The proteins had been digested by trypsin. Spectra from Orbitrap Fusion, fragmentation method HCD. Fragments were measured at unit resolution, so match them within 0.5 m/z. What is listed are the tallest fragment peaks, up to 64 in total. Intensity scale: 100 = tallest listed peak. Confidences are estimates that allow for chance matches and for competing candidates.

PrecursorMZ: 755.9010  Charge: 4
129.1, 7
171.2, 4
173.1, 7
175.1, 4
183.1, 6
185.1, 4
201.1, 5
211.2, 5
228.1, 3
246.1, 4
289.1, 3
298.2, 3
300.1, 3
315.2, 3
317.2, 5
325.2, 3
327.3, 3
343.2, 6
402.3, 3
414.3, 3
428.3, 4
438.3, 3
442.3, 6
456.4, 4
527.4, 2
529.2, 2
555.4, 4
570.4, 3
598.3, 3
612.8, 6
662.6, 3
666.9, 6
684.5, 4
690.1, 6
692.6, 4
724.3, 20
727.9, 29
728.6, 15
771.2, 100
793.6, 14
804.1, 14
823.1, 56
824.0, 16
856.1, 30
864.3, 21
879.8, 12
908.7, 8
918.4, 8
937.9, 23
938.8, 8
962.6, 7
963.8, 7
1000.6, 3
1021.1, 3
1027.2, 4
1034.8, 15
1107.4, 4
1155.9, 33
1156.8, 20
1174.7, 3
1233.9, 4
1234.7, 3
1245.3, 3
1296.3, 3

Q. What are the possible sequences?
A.
1) LPSSAVGVPSQYHLHPARPGHTSELLNR	99%

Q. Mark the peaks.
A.
m/z 175.1: y(1)
m/z 183.1: a(2)
m/z 211.2: b(2)
m/z 289.1: y(2)
m/z 298.2: b(3)
m/z 402.3: y(3)
m/z 438.3: b(5)-H2O
m/z 456.4: b(5)
m/z 555.4: b(6)
m/z 724.3: y(13) 2+
m/z 771.2: y(20) 3+
m/z 804.1: y(21) 3+
m/z 823.1: y(22) 3+
m/z 856.1: y(23) 3+
m/z 879.8: y(24) 3+
m/z 908.7: y(25) 3+
m/z 918.4: y(16) 2+
m/z 937.9: y(26) 3+
m/z 1155.9: y(20) 2+
m/z 1233.9: y(22) 2+

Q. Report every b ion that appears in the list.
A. b2, b3, b5 and b6.

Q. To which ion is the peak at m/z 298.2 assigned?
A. m/z 298.2 is b(3): the first 3 residues (LPS), charge 1+.

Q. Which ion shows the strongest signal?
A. m/z 771.2: y(20) 3+, the last 20 residues (PSQYHLHPARPGHTSELLNR), charge 3+.